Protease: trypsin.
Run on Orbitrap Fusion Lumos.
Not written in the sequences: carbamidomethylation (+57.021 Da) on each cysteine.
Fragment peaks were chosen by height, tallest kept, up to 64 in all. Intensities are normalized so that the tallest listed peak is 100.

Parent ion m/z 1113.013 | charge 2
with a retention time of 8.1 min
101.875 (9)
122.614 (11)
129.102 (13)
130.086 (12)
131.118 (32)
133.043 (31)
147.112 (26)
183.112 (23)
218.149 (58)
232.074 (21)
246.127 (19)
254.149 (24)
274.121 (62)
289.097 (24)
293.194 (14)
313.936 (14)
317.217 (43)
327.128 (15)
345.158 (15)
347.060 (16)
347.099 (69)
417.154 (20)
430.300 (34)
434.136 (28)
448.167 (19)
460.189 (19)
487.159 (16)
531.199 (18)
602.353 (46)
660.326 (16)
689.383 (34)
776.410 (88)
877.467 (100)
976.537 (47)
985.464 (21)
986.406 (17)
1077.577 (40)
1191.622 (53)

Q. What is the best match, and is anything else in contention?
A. LCADSACQQNTVTSSGDLVAK
Assignment confidence: near certain

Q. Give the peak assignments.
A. 129.10 = y1-H2O, 130.09 = y1-NH3, 133.04 = Imm-C(cam), 147.11 = y1, 218.15 = y2, 232.07 = int(CA), 246.13 = a2, 274.12 = b2, 289.10 = int(CQ), 317.22 = y3, 345.16 = b3, 347.10 = int(CAD), 417.15 = int(CQQ), 430.30 = y4, 434.14 = int(CADS), 460.19 = b4, 531.20 = int(CQQN), 602.35 = y6, 689.38 = y7, 776.41 = y8, 877.47 = y9, 976.54 = y10, 1077.58 = y11, 1191.62 = y12

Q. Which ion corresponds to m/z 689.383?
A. The signal at m/z 689.383 is annotated y7: the last 7 residues (SGDLVAK), charge 1+.

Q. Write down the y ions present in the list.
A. y1, y2, y3, y4, y6, y7, y8, y9, y10, y11 and y12.

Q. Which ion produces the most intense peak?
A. Peak at m/z 877.467, assigned y9: the last 9 residues (TSSGDLVAK), charge 1+.

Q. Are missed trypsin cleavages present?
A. Zero.